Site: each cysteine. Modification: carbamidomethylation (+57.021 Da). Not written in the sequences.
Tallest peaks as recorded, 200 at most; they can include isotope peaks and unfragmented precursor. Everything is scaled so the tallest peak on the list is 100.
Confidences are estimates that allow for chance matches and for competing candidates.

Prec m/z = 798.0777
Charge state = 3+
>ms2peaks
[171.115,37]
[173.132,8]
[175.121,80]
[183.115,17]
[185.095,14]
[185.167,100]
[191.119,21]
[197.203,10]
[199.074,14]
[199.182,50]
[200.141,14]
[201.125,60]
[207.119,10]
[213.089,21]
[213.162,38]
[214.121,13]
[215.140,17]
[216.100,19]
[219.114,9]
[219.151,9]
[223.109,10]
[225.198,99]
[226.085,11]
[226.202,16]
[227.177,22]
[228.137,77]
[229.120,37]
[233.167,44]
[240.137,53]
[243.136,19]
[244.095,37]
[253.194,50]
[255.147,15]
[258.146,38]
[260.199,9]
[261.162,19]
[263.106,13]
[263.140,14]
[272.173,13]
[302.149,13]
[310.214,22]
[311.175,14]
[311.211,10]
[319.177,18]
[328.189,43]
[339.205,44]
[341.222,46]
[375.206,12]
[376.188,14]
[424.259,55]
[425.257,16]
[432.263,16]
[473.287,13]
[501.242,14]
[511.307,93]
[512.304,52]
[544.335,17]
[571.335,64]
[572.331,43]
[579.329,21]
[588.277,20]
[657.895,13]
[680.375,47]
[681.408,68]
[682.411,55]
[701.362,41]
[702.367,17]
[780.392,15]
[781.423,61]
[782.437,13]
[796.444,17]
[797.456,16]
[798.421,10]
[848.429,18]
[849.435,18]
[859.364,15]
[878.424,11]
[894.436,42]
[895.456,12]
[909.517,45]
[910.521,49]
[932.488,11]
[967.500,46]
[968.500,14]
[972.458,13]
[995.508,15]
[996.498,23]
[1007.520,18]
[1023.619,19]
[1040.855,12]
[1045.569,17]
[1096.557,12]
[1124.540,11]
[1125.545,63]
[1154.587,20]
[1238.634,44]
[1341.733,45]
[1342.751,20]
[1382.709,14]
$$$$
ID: ILNINLEIEN(deam)EEWTTFLGSR
Estimated confidence: low, 45%
Competing matches: ILNINLEIENEEWTTFLGSR at M+1 [very low, 30%]; ILNIN(deam)LEIENEEWTTFLGSR [very low, 25%]
Neutral mass: 2391.211 Da
Marked peaks, assuming the first:
  175.121 y1
  199.182 a2
  227.177 b2
  302.149 y3-NH3
  319.177 y3
  341.222 b3
  432.263 y4
  579.329 y5
  680.375 y6
  781.423 y7
  782.437 y7 isotope
  967.500 y8
  968.500 y8 isotope
  1096.557 y9

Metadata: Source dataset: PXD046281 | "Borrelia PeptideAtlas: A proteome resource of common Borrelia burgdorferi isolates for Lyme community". Species of origin: Borreliella burgdorferi. Sample conditions: strain: B31; time: stationary phase; method: Q Exactive.